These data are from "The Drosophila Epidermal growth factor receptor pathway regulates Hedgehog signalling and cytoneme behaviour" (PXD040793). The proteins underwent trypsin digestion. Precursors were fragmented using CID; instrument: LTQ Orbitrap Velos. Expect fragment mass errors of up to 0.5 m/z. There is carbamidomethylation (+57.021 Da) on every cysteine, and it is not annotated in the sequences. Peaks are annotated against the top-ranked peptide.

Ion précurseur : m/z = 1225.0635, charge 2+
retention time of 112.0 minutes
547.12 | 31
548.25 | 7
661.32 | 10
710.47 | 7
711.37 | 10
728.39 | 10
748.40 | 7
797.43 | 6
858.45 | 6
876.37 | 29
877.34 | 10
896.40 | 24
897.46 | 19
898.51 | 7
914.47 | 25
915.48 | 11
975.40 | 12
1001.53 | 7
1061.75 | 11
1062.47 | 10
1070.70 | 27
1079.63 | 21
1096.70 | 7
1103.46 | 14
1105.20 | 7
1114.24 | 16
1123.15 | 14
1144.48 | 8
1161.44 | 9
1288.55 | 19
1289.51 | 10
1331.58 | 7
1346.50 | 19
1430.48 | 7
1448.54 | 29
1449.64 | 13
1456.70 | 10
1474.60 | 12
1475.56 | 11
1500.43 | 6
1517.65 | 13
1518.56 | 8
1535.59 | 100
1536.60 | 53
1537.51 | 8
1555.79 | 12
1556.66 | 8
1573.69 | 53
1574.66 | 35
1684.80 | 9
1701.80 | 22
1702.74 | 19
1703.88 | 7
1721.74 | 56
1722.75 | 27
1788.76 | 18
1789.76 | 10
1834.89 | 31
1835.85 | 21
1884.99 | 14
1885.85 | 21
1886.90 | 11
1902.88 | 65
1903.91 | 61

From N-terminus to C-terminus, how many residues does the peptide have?
Its length is 23 residues.

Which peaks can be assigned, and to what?
547.12 y5, 661.32 y6 +N, 748.40 y7 +S, 876.37 y8 +Q, 975.40 y9 +V, 1103.46 y10 +Q, 1288.55 y12 +GQ, 1448.54 y13 +C, 1535.59 y14 +S, 1721.74 y15 +W, 1834.89 y16 +L, 728.39 b8, 914.47 b9 +W, 1001.53 b10 +S, 1161.44 b11 +C, 1346.50 b13 +GQ, 1474.60 b14 +Q, 1573.69 b15 +V, 1701.80 b16 +Q, 1788.76 b17 +S, 1902.88 b18 +N, 858.45 y8-H2O, 1430.48 y13-H2O, 1517.65 y14-H2O, 710.47 b8-H2O, 711.37 b8-NH3, 896.40 b9-H2O, 1144.48 b11-NH3, 1456.70 b14-H2O, 1555.79 b15-H2O, 1684.80 b16-NH3, 1885.85 b18-NH3, 548.25 y5 M+1, 877.34 y8 M+1, 915.48 b9 M+1, 1289.51 y12 M+1, 1449.64 y13 M+1, 1475.56 b14 M+1, 1536.60 y14 M+1, 1574.66 b15 M+1, 1702.74 b16 M+1, 1722.75 y15 M+1, 1789.76 b17 M+1, 1835.85 y16 M+1, 1886.90 b18-NH3 M+1, 1903.91 b18 M+1

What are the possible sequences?
VSAGNSVLWSCGQQVQSNPSASW 99%

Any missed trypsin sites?
Zero.